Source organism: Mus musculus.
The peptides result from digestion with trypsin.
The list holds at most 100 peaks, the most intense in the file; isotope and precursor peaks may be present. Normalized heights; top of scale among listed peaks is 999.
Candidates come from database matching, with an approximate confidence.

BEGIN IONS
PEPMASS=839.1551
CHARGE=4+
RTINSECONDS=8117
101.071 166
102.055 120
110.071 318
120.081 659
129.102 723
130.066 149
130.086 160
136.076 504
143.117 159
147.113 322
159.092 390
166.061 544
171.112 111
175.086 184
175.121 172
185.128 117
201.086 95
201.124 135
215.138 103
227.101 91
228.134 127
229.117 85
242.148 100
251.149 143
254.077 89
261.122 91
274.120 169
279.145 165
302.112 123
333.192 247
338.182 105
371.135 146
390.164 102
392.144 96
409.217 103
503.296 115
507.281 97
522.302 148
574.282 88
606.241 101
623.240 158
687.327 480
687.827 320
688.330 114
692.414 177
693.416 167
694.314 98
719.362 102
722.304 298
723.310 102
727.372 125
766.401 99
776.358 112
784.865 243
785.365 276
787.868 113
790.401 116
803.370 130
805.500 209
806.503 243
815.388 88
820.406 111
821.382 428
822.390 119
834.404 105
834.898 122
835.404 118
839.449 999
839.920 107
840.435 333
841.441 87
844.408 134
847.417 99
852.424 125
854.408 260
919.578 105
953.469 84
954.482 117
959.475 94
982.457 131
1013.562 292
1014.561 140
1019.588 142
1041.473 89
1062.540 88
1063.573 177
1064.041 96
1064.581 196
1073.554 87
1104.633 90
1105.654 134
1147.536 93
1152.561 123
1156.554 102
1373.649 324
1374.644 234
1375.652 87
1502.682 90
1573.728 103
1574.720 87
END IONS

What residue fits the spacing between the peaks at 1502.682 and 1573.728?
Taking the difference yields 71.046, in agreement with alanine (A), residue mass 71.037.

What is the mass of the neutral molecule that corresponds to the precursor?
Computed: 3352.591 Da. Method: (m/z − 1.00728) × 4.

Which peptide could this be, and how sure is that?
1) (+27.99)-HLNDDVVKIDFEDVIAEPEGTHSFDGIWK | fairly confident, 85%

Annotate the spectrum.
147.113 is y_1; 333.192 is y_2; 503.296 is y_4; 852.424 is y_7; 574.282 is y_10²⁺; 1373.649 is y_12; 687.327 is y_12²⁺; 1502.682 is y_13; 1573.728 is y_14; 166.061 is b_1; 279.145 is b_2; 623.240 is b_5; 722.304 is b_6; 821.382 is b_7; 784.865 is b_13²⁺; 834.404 is b_14²⁺; 129.102 is y_1-H2O; 130.086 is y_1-NH3; 803.370 is b_7-H2O; 776.358 is b_13-NH3²⁺; 982.457 is b_17-NH3²⁺; 251.149 is a_2; 694.314 is a_6; 834.898 is prec-NH3⁴⁺; 392.144 is DFE internal; 102.055 is imm(E); 110.071 is imm(H); 120.081 is imm(F); 159.092 is imm(W); 687.827 is y_12²⁺ isotope; 688.330 is y_12²⁺ 2nd isotope; 723.310 is b_6 isotope; 785.365 is b_13²⁺ isotope; 822.390 is b_7 isotope; 1374.644 is y_12 isotope; 1375.652 is y_12 2nd isotope; 1574.720 is y_14 isotope

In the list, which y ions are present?
y1, y2, y4, y7, y10, y12, y13 and y14.

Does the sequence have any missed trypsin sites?
Missed sites: 1, after K8.

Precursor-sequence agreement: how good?
Referenced to the computed m/z of 839.1545, the error is +0.7 ppm.

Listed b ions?
b1, b2, b5, b6, b7, b13 and b14.